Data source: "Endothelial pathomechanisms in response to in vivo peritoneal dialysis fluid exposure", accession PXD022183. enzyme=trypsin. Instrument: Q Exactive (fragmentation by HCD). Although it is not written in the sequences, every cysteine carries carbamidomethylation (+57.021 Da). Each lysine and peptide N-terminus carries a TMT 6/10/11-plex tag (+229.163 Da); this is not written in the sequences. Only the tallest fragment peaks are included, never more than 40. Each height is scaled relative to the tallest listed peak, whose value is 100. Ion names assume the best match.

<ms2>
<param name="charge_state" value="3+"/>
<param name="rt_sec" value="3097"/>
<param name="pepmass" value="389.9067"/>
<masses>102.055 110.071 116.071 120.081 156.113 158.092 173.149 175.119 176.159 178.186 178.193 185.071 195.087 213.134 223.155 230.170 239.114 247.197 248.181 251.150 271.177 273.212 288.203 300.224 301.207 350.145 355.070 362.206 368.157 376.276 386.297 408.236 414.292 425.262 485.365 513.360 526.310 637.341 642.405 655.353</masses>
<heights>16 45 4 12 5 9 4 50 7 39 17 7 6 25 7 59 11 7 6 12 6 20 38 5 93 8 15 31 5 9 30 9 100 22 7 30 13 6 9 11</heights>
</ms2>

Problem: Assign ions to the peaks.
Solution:
imm(E)	102.06
imm(H)	110.07
y1-NH3	158.09
y1	175.12
y3++	213.13
HL-CO internal	223.16
tag ion	230.17
TH internal	239.11
HL internal	251.15
y2-NH3	271.18
a1	273.21
y2	288.20
b1	301.21
ETH-H2O internal	350.15
ETH internal	368.16
a2	386.30
y3-NH3	408.24
b2	414.29
y3	425.26
a3	485.37
b3	513.36
y4	526.31
y5-H2O	637.34
b4	642.41
y5	655.35

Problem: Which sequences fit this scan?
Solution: ALVETHLR
Certainty: high, 99%

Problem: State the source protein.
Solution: TANK-binding kinase 1-binding protein 1 (TBKBP1, A7MCY6), residues 153 to 160.

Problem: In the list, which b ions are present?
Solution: b1, b2, b3 and b4.

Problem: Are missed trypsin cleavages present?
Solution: None were missed.

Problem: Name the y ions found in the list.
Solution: y1, y2, y3, y4 and y5.